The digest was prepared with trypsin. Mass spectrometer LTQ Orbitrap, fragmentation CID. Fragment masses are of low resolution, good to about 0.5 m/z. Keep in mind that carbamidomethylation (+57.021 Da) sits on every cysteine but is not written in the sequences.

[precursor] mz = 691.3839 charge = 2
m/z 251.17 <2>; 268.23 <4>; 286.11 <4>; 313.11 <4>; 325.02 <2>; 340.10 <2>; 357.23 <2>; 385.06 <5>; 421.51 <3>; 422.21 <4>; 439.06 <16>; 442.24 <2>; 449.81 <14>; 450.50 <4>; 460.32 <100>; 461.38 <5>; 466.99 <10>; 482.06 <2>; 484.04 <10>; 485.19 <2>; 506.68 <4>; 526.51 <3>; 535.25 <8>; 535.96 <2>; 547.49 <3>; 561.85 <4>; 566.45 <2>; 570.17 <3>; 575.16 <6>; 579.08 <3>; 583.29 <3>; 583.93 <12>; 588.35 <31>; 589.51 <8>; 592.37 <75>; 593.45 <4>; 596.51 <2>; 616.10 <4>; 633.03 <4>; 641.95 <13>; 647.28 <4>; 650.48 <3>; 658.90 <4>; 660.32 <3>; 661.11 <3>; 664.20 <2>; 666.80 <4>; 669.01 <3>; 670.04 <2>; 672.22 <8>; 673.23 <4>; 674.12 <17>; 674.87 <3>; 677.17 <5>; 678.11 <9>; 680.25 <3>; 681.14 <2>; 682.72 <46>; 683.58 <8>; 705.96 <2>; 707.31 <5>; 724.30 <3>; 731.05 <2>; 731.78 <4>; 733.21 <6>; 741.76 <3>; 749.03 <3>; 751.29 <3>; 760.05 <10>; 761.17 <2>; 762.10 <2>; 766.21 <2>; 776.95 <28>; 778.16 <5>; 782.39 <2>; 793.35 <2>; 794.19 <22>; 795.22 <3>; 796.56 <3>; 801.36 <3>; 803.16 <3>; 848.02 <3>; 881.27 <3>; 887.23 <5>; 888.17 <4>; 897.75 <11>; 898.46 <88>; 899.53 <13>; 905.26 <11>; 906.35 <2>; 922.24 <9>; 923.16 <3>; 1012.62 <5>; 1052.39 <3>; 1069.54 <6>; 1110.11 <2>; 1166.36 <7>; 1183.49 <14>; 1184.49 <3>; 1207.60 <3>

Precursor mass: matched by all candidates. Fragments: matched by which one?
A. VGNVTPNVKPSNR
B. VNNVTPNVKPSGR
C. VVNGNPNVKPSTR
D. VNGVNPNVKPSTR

VVNGNPNVKPSTR, listed as C.

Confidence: 99%
Annotated peaks: b3 = 313.11; y8^2 = 449.81; y4 = 460.32; y4 M+1 = 461.38; b5-NH3 = 466.99; b5 = 484.04; b5 M+1 = 485.19; y5 = 588.35; y5 M+1 = 589.51; y11^2 = 592.37; y12^2 = 641.95; b7-H2O = 677.17; b7-NH3 = 678.11; precursor-H2O^2 = 682.72; b8 = 794.19; b8 M+1 = 795.22; y7 = 801.36; y8 = 898.46; y8 M+1 = 899.53; b9-NH3 = 905.26; b9-NH3 M+1 = 906.35; b9 = 922.24; b9 M+1 = 923.16; y10-NH3 = 1052.39; y10 = 1069.54; y11 = 1183.49; y11 M+1 = 1184.49; b12 = 1207.60